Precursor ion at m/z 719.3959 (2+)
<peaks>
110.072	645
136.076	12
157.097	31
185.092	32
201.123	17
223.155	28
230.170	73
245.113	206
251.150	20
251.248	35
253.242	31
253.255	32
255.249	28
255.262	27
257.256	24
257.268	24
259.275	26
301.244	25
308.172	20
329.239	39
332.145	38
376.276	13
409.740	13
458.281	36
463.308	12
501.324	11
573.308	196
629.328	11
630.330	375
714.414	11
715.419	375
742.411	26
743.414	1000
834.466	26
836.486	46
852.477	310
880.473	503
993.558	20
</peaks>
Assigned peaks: 743.414 b5, 110.072 H immonium, 880.473 b6, 715.419 a5, 630.330 b4, 852.477 a6, 245.113 y2, 573.308 b3, 230.170 whole tag, 329.239 b1, 332.145 y3, 458.281 b2, 185.092 SP internal, 157.097 SP-28 internal, 223.155 LH-28 internal, 301.244 a1, 251.150 LH internal, 308.172 GLH internal, 993.558 b7, 201.123 IS internal
Assignment: [TMT6plex]-VEDGLHIISPE
Estimated confidence: high
Modifications: a TMT 6/10/11-plex tag on the N-terminus; Precursor mass error: +4.1 ppm; Explained intensity: 91%; Backbone bonds with an ion: 9 of 10; Observed mass: 1436.777 Da

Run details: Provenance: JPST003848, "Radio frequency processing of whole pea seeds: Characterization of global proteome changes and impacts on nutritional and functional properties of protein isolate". organism=Lathyrus oleraceus subsp. oleraceus. The sample: material: seed protein isolate. enzyme=trypsin. The instrument used was Q Exactive.